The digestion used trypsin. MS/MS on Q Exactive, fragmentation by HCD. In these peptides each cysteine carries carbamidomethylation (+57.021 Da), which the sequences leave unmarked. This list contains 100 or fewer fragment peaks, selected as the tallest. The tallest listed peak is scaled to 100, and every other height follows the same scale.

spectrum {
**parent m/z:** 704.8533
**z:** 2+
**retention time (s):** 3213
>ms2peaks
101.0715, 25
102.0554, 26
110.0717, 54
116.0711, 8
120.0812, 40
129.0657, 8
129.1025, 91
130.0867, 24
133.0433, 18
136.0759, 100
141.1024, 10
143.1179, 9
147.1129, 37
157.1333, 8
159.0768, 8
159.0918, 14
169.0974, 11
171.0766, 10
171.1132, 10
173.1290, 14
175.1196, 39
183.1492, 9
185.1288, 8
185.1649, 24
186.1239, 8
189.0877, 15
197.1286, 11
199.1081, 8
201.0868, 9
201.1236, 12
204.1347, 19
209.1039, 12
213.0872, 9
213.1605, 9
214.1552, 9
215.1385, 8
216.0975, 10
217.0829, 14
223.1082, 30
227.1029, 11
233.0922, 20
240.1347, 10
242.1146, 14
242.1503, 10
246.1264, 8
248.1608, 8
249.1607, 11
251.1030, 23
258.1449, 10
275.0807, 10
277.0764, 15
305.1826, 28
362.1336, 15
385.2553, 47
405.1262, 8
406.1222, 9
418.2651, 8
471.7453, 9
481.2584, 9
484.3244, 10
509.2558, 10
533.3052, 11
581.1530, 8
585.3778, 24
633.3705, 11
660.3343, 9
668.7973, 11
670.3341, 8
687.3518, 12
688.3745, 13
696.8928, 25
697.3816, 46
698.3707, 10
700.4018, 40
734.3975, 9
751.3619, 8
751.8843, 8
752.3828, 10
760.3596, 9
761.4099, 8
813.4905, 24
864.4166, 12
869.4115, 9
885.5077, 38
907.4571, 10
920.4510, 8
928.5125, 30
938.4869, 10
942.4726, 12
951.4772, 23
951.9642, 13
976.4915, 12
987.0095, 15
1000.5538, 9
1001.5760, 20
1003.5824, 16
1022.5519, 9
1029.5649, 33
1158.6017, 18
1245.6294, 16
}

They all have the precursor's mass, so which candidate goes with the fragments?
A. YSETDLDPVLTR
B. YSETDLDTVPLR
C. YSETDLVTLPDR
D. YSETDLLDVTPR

It is B, YSETDLDTVPLR. Ion types: b and y; matched: 9 for A, 11 for B, 8 for C and 8 for D.

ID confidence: high, 99%
What each peak is:
y1 175.1196
y3 385.2553
y4 484.3244
y5 585.3778
y6 700.4018
y7 813.4905
y8 928.5125
y9 1029.5649
y10 1158.6017
y11 1245.6294
b2 251.1030
b2-H2O 233.0922
b3-H2O 362.1336
a2 223.1082
immonium E 102.0554
immonium Y 136.0759